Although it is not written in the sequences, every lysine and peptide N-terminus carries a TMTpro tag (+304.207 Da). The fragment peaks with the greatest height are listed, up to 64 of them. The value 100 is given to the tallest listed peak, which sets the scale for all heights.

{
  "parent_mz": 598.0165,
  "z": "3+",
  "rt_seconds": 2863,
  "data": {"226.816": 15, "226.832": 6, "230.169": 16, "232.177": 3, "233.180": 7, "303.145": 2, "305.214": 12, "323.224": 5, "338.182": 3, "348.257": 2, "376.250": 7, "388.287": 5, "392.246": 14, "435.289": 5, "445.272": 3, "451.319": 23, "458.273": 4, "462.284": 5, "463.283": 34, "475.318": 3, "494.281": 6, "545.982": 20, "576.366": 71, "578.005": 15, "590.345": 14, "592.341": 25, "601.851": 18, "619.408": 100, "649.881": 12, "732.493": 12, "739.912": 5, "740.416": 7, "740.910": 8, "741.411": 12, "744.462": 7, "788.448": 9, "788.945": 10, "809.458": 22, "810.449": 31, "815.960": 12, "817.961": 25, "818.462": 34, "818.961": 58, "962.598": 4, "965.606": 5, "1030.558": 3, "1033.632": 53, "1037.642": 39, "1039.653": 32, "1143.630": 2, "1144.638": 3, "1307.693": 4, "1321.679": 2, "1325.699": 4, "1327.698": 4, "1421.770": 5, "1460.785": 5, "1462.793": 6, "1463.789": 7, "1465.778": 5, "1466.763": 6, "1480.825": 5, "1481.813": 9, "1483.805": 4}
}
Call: AVDKFEYRR
Confidence: probable
Formula: C69[13C]14H132N18[15N]4O21; Theoretical neutral mass: 1791.0288 Da; Intensity explained: 13%; Backbone bonds with an ion: 5 of 8; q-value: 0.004; Order not shown by the fragments: K4-E6, Y7-R8
Matched peaks: cleaved tag = 305.214, a1 = 348.257, b1 = 376.250, b2 = 475.318, y3 = 494.281, b3 = 590.345, parent-NH3+++ = 592.341, y6++ = 601.851, b6++ = 649.881, b8++ = 809.458

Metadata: Origin (species): Bdellovibrio bacteriovorus HD100. The sample: strain: HD100 and K-12 MG1655; material: cell pellet; genotype: wild type; medium: Ca/HEPES buffer. Proteolysis: trypsin. Spectra from Orbitrap Fusion Lumos.